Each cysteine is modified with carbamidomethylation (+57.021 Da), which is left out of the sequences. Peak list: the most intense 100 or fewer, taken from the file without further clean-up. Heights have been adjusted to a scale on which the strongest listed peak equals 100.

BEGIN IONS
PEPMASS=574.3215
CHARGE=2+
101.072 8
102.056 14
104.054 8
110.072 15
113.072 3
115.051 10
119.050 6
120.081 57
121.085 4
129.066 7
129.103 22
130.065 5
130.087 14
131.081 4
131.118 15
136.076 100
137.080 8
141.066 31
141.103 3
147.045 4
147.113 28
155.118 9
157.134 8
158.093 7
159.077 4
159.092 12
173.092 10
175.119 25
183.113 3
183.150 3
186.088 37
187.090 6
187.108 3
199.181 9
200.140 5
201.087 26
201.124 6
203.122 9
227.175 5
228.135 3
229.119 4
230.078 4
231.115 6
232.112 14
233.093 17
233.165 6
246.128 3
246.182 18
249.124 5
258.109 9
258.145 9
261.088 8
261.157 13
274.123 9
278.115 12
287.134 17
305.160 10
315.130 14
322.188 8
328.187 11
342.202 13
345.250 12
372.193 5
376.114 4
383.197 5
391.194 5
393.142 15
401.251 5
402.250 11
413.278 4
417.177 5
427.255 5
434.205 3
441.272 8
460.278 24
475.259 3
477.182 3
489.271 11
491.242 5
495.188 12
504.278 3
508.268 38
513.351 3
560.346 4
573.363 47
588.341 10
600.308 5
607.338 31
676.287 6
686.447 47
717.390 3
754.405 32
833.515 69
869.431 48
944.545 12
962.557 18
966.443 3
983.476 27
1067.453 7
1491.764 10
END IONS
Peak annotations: 147.113 -> y1+ | 246.182 -> y2+ | 345.250 -> y3+ | 460.278 -> y4+ | 686.447 -> y6+ | 833.515 -> y7+ | 962.557 -> y8+ | 115.051 -> b2+ | 186.088 -> b3+ | 315.130 -> b4+ | 129.103 -> y1-H2O+ | 130.087 -> y1-NH3+ | 944.545 -> y8-H2O+ | 158.093 -> a3+ | 287.134 -> a4+ | 258.109 -> int. GAE | 328.187 -> int. LDV | 342.202 -> int. LLD | 427.255 -> int. LDVV | 441.272 -> int. LLDV | 489.271 -> int. FLLD | 102.056 -> imm. E | 120.081 -> imm. F | 121.085 -> imm. F isotope | 187.090 -> b3+ isotope
Plausible peptides:
  GGAEFLLDVVK, firm
Modifications: none
Chemical formula: C53H86N12O16
Precursor error: -0.0 ppm
Intensity explained: 36%
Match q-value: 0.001
Protein match: Kinesin-like protein (Tb10.61.1750, Q388B7)
Protein positions: 40-50
Taxon: Trypanosoma brucei
Peptide ends: one end was not made by the enzyme

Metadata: Species of origin: Trypanosoma brucei. Sample details: material: cells; time: bloodstream form. The digest was prepared with trypsin. The data come from Q Exactive. The software merged each recognised isotope cluster into one peak at charge 1.